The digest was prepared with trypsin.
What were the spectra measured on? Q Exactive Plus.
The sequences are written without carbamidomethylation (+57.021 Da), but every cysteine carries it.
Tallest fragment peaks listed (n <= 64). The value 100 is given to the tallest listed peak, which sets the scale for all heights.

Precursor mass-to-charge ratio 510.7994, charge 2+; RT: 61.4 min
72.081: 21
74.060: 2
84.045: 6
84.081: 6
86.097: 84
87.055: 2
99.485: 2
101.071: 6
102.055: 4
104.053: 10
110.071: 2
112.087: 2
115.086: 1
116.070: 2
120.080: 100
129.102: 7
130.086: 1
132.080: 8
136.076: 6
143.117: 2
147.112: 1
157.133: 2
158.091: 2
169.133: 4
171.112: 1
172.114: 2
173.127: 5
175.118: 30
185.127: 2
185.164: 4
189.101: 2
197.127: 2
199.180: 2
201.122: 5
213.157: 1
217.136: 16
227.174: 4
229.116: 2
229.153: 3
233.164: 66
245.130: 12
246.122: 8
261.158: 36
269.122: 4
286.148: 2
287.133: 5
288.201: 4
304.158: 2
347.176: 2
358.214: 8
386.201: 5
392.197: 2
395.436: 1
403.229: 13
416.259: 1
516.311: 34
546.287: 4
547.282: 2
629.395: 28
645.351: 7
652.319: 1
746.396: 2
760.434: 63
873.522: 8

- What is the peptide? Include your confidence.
  FLMILVER, probability 99%

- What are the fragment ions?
  imm. V at 72.081 | imm. E-H2O at 84.045 | imm. L/I at 86.097 | imm. E at 102.055 | imm. M at 104.053 | imm. R-NH3 at 112.087 | imm. F at 120.080 | y1-NH3 at 158.091 | y1 at 175.118 | internal LV-CO at 185.164 | internal IL-CO at 199.180 | internal VE-CO at 201.122 | internal LV at 213.157 | internal LM-CO at 217.136 | internal IL at 227.174 | internal VE at 229.116 | a2 at 233.164 | internal LM at 245.130 | b2 at 261.158 | y2-H2O at 286.148 | y2-NH3 at 287.133 | y2 at 304.158 | internal LMI at 358.214 | y3-NH3 at 386.201 | b3 at 392.197 | y3 at 403.229 | y4 at 516.311 | y5 at 629.395 | y6 at 760.434 | y7 at 873.522

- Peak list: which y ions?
  y1, y2, y3, y4, y5, y6 and y7.

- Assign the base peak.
  That's imm. F at m/z 120.080, in other words the immonium ion of phenylalanine.

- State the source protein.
  ATP synthase subunit delta, chloroplastic (atpD, A0T0F0), residues 81 to 88.

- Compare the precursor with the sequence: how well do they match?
  +0.5 ppm, based on a calculated m/z of 510.7992.